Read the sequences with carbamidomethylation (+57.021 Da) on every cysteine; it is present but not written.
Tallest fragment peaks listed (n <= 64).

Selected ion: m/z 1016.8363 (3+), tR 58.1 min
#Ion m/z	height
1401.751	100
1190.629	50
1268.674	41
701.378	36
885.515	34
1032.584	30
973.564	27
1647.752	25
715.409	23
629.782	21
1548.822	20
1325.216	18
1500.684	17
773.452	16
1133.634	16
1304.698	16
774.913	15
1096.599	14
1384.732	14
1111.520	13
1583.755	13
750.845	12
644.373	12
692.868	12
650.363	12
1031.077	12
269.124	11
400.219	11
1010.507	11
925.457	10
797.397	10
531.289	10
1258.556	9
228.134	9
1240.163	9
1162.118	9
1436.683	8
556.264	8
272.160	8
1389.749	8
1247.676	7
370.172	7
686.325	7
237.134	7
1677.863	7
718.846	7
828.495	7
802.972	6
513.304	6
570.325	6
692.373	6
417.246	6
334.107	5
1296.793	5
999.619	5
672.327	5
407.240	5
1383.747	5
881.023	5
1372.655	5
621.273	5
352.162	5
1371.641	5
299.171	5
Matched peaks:
228.134	int LN
237.134	b2
269.124	int PGN
299.171	int ALN
334.107	int GEM[Oxidation]
370.172	int PGNT
400.219	y3-NH3
407.240	b4
417.246	y3
531.289	y4
556.264	b11++
621.273	b12-NH3++
629.782	b12++
644.373	y5
650.363	b7
686.325	b13++
692.373	y13-H2O++
692.868	y13-NH3++
701.378	y13++
715.409	y6
750.845	b14++
774.913	y14++
797.397	b8
828.495	y7
885.515	y8
925.457	b9
1032.584	y9
1111.520	b11
1133.634	y10
1247.676	y11
1258.556	b12
1304.698	y12
1371.641	b13
1372.655	b13 isotope
1383.747	y13-H2O
1384.732	y13-NH3
1401.751	y13
1436.683	b14-CH4SO
1500.684	b14
1548.822	y14
1583.755	b15-CH4SO
1647.752	b15
1677.863	y15
Assignment: VHGLSGVM[Oxidation]QGEM[Oxidation]LEFPGNTFGLALNLER
ID confidence: secure
Not ruled out: nothing close
Modified residues: oxidation on M8 and oxidation on M12; Formula: C133H210N36O42S2; Monoisotopic mass: 3047.4845 Da; Error: +0.8 ppm; Share of listed intensity explained: 69%; Backbone bonds with an ion: 20 of 27; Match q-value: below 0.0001; From protein: ATP synthase subunit alpha (atpA, Q0K5M5); Species: Cupriavidus necator; Precursor neutral mass: 3047.487 Da; Order taken from the database: V1-H2, G3-L4, S5-V7, G10-E11, L26-R28

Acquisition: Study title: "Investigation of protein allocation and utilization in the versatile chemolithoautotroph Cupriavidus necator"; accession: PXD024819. The analysed material came from Cupriavidus necator H16. The sample: strain: H16 (DSM 428); genome: GCA_000009285.2; material: whole cells; setting: chemostat steady state; medium: minimal medium, ammonium limitation (fructose carbon source); dilution rate: 0.25 per hour. The digestion used trypsin. The mass spectrometer used was Q Exactive HF, with HCD as the fragmentation method.